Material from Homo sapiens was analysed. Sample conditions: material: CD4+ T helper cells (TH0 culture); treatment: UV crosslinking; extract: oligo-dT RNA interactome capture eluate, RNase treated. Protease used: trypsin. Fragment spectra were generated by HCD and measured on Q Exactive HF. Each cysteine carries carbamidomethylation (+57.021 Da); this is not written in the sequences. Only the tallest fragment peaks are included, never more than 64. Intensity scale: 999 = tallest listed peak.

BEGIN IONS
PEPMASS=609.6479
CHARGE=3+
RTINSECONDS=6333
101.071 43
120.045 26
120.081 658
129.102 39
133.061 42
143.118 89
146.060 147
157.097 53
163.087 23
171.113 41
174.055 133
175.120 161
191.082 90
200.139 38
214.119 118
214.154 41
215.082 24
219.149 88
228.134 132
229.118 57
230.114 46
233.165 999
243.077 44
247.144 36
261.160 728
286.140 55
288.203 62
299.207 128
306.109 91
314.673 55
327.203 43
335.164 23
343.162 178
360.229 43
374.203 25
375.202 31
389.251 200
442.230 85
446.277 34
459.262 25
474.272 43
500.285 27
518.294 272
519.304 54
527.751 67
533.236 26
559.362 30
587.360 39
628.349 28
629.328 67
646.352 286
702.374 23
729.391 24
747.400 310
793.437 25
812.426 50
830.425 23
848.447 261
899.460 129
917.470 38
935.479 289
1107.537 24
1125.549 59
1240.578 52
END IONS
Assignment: LFVGGLDW(kyn)STTQETLR
ID confidence: 90%
Mods: oxidation to kynurenine on W8
Chemical formula: C81H127N21O27
Monoisotopic mass: 1825.9210 Da
Mass error: +0.5 ppm
Share of listed intensity explained: 82%
Backbone bonds with an ion: 13 of 15
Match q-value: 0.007
Organism: Homo sapiens
Observed mass: 1825.922 Da
Identified fragments:
101.07 → Imm-Q
120.08 → Imm-F
129.10 → int(VG-CO)
143.12 → int(GL-CO)
157.10 → int(VG)
171.11 → int(GL)
175.12 → y1
214.12 → int(VGG)
219.15 → int(FV-CO)
228.13 → int(GGL)
229.12 → int(LD)
230.11 → int(TQ)
233.17 → a2
247.14 → int(FV)
261.16 → b2
286.14 → int(GLD)
288.20 → y2
306.11 → int(DW(kyn))
314.67 → y5-H2O(2+)
327.20 → int(VGGL)
343.16 → int(GGLD)
360.23 → b3
374.20 → y6(2+)
389.25 → y3
446.28 → a5
474.27 → b5
500.29 → y4-H2O
518.29 → y4
559.36 → a6
587.36 → b6
629.33 → y5-NH3
646.35 → y5
729.39 → y6-H2O
747.40 → y6
848.45 → y7
917.47 → y8-H2O
935.48 → y8
1107.54 → y9-H2O
1125.55 → y9
1240.58 → y10